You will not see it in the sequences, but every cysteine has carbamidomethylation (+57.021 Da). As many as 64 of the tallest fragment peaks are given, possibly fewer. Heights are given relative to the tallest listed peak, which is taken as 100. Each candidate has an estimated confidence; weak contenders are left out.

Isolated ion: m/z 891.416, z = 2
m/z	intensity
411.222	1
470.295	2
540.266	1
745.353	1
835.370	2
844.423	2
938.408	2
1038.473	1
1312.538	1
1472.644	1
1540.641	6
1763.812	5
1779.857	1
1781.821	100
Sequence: LKIDCDVTCHETYK
Confidence in the match: 0.90
Molecular formula: C75H120N20O26S2 | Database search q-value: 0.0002 | Measured neutral mass: 1780.817 Da | Order taken from the database: L1-K2, I3-D4, C5-D6, T8-H10, Y13-K14
Marked peaks:
y3: 411.22
b4: 470.30
y4: 540.27
b6: 745.35
b7: 844.42
y7: 938.41
y10: 1312.54
b12: 1472.64
y12: 1540.64
parent: 1781.82

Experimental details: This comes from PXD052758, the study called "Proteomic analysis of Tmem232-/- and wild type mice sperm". The sample under study is from Mus musculus. Experimental condition: material: sperm from caudal epididymis; time: 8 weeks old; multiplexed genotypes: Tmem232 knockout and wild type. Proteolysis: trypsin. Note that the instrument was timsTOF Pro. Processing: isotope clusters collapsed and converted to charge 1; other peaks left as measured.